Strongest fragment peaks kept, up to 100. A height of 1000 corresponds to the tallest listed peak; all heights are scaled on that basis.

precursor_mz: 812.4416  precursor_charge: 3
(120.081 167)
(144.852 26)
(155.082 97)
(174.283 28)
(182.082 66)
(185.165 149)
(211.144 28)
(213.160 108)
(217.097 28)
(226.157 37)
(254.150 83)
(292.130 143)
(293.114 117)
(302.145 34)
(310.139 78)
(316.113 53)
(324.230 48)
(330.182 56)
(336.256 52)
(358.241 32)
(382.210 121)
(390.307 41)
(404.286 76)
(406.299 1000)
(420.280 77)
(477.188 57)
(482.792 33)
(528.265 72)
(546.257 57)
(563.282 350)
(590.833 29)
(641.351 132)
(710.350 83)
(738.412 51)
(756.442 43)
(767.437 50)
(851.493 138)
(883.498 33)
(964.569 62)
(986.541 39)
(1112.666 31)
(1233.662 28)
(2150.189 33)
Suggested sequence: LVAEDIPLLFSLLSDVFPGVQY
Probability correct: 90%
Close rivals: none found
Chemical formula: C117H179N23O33 | Precursor mass error: -0.2 ppm | Bonds covered: 10 of 21 | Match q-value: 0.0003 | Protein match: Cytoplasmic dynein 1 heavy chain 1 (DYNC1H1, Q14204) | Organism: Homo sapiens | Order taken from the database: L1-V2, A3-D5, F10-V16, P18-V20
Matched peaks: 120.081 immonium F, 155.082 internal PG, 182.082 y1, 185.165 a2, 211.144 internal IP, 213.160 b2, 254.150 internal PGV, 292.130 y2-H2O, 293.114 y2-NH3, 310.139 y2, 316.113 internal AED, 324.230 internal IPL, 382.210 internal PGVQ, 528.265 b5, 546.257 y5-NH3, 563.282 y5, 641.351 b6, 710.350 y6, 738.412 b7, 851.493 b8, 964.569 b9

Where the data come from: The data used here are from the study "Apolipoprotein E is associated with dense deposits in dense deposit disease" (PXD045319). Source organism: Homo sapiens. Experimental condition: material: laser-microdissected glomeruli (FFPE kidney biopsy). The digest was prepared with trypsin.